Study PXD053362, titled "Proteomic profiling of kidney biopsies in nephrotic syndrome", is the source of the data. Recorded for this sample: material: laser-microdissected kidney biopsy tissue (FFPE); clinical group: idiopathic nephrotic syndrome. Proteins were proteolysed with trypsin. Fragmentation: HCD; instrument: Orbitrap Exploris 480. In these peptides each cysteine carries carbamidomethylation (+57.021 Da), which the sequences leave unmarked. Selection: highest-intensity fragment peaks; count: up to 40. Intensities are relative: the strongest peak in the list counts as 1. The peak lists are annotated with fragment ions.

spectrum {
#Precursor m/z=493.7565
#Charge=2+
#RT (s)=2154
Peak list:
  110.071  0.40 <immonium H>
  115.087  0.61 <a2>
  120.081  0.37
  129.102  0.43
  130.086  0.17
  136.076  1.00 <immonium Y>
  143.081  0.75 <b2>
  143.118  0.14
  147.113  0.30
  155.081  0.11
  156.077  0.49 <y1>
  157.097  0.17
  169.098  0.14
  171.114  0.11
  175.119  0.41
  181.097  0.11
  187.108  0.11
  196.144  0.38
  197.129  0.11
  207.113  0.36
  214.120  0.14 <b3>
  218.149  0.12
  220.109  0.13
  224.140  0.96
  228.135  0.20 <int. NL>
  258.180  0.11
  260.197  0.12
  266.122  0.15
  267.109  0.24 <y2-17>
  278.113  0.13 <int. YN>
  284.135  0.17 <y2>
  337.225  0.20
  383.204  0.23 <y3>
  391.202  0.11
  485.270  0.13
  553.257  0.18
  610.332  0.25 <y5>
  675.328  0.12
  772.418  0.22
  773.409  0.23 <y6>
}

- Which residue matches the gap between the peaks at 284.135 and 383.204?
  Delta = 99.069; match: valine (V) (residue mass 99.068).

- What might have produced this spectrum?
  AAAYNLVQH 0.99